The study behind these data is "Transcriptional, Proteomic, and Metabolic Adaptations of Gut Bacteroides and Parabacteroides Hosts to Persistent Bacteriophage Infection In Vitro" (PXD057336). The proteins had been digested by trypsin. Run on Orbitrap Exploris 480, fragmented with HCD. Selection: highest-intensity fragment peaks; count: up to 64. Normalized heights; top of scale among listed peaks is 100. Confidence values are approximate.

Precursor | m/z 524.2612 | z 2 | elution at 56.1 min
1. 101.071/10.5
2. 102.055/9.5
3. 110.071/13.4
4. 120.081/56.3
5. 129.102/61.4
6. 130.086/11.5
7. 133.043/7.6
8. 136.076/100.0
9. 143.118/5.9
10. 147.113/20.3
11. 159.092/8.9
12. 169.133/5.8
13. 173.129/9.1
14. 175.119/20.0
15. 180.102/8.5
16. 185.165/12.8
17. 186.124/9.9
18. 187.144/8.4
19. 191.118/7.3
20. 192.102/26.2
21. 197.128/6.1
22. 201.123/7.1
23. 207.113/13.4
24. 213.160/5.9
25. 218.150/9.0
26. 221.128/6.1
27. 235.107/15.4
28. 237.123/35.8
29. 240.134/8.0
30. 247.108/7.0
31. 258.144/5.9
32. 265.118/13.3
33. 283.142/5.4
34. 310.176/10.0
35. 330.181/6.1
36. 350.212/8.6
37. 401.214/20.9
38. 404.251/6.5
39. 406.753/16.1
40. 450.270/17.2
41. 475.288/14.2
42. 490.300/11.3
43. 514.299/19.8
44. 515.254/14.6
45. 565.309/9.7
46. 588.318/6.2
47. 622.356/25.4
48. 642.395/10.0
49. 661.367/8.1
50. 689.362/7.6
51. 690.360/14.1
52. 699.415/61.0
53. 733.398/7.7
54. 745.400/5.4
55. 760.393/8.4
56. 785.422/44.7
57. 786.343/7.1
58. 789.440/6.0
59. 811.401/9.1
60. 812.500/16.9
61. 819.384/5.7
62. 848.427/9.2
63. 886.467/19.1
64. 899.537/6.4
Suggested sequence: QADGWTLTR, probability 0.90
Molecular formula: C45H70N14O15
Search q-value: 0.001
Residues whose order the peaks leave open: Q1-A2, G4-W5, T6-T8
Assigned peaks: a1 = 101.071 | Imm-W = 159.092 | y1 = 175.119 | y5-NH3++ = 330.181 | y4 = 490.300 | precursor-H2O++ = 515.254 | y6 = 733.398 | y7 = 848.427